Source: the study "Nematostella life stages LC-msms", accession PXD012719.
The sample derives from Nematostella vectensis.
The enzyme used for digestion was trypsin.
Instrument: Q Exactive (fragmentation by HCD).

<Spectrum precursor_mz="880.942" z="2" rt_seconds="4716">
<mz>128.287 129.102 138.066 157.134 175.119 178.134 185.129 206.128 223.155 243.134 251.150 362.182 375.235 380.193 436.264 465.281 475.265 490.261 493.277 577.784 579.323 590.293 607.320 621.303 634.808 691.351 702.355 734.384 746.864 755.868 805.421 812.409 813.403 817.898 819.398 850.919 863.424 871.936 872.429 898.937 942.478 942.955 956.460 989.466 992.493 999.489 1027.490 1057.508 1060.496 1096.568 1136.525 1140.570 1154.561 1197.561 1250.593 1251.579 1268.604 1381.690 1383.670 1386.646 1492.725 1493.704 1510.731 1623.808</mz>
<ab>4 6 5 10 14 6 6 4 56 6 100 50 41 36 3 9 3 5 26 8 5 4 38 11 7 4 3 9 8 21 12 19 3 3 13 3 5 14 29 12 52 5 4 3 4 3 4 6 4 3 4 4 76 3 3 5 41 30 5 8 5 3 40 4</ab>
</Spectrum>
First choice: HLEINPDHAIMDSLR
Conf.: very strong
PTMs: none
Formula: C75H121N23O24S
Theoretical neutral mass: 1759.8676 Da
Explained intensity: 90%
Bonds covered: 13 of 14
Protein: Histidine kinase/HSP90-like ATPase domain-containing protein (NEMVEDRAFT_v1g178640, A7RJ66)
Location: 627-641
Residues the ladder does not order: S13-L14
Assigned peaks: 157.134 int AI-CO; 175.119 y1; 185.129 int AI; 223.155 a2; 243.134 int LE; 251.150 b2; 362.182 b3-H2O; 375.235 y3; 380.193 b3; 465.281 a4; 475.265 b4-H2O; 490.261 y4; 493.277 b4; 577.784 y10^2+; 579.323 a5; 590.293 b5-NH3; 607.320 b5; 621.303 y5; 634.808 y11^2+; 691.351 y12^2+; 734.384 y6; 746.864 y13-H2O^2+; 755.868 y13^2+; 805.421 y7; 812.409 y14^2+; 819.398 b7; 871.936 precursor-H2O^2+; 872.429 precursor-NH3^2+; 942.478 y8; 956.460 b8; 1027.490 b9; 1057.508 y9; 1140.570 b10; 1154.561 y10; 1250.593 y11-H2O; 1251.579 y11-NH3; 1268.604 y11; 1381.690 y12; 1386.646 b12; 1492.725 y13-H2O; 1493.704 y13-NH3; 1510.731 y13; 1623.808 y14